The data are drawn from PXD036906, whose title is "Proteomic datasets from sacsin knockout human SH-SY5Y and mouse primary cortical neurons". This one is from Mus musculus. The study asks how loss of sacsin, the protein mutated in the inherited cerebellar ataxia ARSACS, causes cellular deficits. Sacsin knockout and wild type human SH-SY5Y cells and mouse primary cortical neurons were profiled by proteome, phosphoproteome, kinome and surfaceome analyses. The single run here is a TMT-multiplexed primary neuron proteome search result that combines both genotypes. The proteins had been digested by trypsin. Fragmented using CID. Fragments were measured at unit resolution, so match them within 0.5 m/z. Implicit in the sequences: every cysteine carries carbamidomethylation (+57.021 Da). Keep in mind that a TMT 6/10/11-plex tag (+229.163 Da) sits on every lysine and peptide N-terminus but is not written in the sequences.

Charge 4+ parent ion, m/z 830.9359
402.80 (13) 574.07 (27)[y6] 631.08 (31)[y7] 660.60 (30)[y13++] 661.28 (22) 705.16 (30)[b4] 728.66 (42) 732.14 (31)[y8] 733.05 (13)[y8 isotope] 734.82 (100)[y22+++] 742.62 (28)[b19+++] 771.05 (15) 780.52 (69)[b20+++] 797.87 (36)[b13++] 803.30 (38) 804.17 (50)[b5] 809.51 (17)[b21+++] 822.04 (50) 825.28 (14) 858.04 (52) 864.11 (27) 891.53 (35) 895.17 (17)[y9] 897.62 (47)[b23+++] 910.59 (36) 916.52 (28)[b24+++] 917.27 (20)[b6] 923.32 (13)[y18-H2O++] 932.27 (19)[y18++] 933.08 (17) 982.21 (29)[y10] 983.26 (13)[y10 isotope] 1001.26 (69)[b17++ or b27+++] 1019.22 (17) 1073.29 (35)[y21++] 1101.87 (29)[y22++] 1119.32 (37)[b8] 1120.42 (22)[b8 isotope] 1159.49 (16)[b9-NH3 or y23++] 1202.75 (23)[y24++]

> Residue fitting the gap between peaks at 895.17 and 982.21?
The peaks are 87.04 apart, matching serine (S) with residue mass 87.03.

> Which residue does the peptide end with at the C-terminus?
R, that is, arginine.

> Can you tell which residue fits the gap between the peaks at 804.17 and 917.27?
A residue mass of 113.08, that of leucine or isoleucine (L/I), matches the observed gap of 113.10.

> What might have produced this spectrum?
- NYVVVLSDGPALHPAHTPQISYTGPSASGR (0.99)

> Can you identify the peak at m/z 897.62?
m/z 897.62, ion b23+++, the first 23 residues (NYVVVLSDGPALHPAHTPQISYT), charge 3+.

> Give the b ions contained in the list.
b4, b5, b6, b8, b13, b19, b20, b21, b23 and b24.